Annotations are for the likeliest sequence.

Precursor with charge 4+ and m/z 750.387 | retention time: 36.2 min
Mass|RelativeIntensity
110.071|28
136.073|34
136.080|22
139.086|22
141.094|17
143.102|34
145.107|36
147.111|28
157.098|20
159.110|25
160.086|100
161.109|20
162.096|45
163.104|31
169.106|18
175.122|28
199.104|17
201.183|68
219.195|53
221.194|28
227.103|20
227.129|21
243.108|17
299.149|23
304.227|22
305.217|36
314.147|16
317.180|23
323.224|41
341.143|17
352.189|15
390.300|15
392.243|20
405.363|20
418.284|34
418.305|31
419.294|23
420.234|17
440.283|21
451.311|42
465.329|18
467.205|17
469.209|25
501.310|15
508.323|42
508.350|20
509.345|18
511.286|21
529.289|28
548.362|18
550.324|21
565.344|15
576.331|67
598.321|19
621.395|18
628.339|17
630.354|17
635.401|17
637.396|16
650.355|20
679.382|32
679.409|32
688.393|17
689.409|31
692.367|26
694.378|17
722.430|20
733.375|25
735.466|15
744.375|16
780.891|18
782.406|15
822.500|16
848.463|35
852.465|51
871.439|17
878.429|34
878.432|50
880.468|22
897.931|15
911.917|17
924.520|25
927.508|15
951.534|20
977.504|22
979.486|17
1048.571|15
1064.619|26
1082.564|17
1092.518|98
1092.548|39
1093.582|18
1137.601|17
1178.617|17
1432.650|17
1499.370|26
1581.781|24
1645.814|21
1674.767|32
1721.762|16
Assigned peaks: 451.311 y1 +K(itraq8), 735.466 y4 +NLG, 822.500 y5 +S, 951.534 y6 +E, 1064.619 y7 +L, 392.243 b1 +(itraq8)-S, 692.367 b3 +HY, 878.432 b5 +AD, 977.504 b6 +V, 1092.518 b7 +D, 1432.650 b10 +PEN, 1674.767 b12 +QN, 511.286 b2-H2O, 501.310 a2, 110.071 imm H, 136.073 imm Y
Candidate: (itraq8)-SHYADVDPENQNFLLESNLGK(itraq8) 99%
Molecular formula: C118[13C]14H204N34[15N]2O43
Theoretical neutral mass: 2997.5293 Da
Cleavages seen: 12 of 20
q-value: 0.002
Taxon: Mus musculus
Neutral mass: 2997.519 Da

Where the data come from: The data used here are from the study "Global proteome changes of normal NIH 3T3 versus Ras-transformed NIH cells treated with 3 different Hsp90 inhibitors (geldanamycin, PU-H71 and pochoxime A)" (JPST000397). This sample is of Mus musculus origin. The digesting enzyme was trypsin. The data come from TripleTOF 5600.